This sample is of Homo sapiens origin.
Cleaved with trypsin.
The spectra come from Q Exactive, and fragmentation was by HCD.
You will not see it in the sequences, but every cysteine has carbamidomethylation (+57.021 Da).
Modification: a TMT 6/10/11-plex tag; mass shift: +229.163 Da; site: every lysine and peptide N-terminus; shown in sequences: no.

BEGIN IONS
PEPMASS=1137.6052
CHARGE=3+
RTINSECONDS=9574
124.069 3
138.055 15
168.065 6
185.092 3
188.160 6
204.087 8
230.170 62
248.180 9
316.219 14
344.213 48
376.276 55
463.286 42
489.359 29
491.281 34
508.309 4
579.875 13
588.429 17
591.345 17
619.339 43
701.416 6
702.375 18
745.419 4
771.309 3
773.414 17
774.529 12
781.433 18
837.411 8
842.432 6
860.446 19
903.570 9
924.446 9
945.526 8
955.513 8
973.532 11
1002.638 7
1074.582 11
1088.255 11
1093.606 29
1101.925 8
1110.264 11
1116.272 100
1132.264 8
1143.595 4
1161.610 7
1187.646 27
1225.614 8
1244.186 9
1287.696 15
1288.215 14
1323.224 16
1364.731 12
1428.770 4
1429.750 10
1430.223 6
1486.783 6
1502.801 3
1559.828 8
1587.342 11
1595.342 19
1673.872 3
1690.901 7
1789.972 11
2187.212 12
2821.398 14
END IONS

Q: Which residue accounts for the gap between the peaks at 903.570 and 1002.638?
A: Observed 99.068, residue mass 99.068, matched to valine (V).

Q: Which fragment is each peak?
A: [(1116.272, "precursor-CH4SO+++"), (230.170, "cleaved tag"), (376.276, "y1"), (344.213, "b1"), (619.339, "b3"), (463.286, "a2"), (491.281, "b2"), (1093.606, "y18++"), (489.359, "y2"), (1187.646, "y20++"), (860.446, "b6-CH4SO"), (702.375, "b4-CH4SO"), (781.433, "y12++"), (591.345, "a3"), (773.414, "b5-CH4SO"), (588.429, "y3"), (1323.224, "y23++"), (1287.696, "y22++"), (316.219, "a1"), (579.875, "y8++"), (774.529, "y5"), (973.532, "b7-CH4SO"), (1074.582, "b8-CH4SO"), (1789.972, "y14"), (1244.186, "y21++"), (924.446, "b6"), (903.570, "y6"), (1225.614, "b9"), (837.411, "b5"), (1161.610, "b9-CH4SO"), (1690.901, "y13"), (1002.638, "y7"), (701.416, "y11++"), (1673.872, "y13-NH3"), (185.092, "int SP")]

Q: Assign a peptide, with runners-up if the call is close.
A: NFQM(ox)ASITSPSLVVECGGERVESVVIK
ID confidence: very strong
Other candidates: none found

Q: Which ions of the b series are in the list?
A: b1, b2, b3, b5, b6 and b9.